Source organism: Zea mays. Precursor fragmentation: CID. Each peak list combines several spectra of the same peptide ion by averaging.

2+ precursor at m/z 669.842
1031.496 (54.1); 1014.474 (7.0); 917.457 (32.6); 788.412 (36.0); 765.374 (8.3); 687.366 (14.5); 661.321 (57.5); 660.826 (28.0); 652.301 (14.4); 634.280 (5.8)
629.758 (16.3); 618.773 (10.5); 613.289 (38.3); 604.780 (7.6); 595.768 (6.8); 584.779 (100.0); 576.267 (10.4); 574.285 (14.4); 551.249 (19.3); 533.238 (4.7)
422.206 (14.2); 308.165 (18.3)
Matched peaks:
574.285 → y5+
687.366 → y6+
788.412 → y7+
917.457 → y8+
1031.496 → y9+
584.779 → y10++
613.289 → y11++
308.165 → b3+
422.206 → b4+
551.249 → b5+
652.301 → b6+
765.374 → b7+
533.238 → b10++
1014.474 → y9-NH3+
576.267 → y10-NH3++
604.780 → y11-NH3++
634.280 → b6-H2O+
660.826 → parent-H2O++
661.321 → parent-NH3++
Matches:
1) LGHNETINEGVR | firm, 99%
PTMs: none
Formula: C55H91N19O20
Explained intensity: 94%
Residues the ladder does not order: N8-G10, V11-R12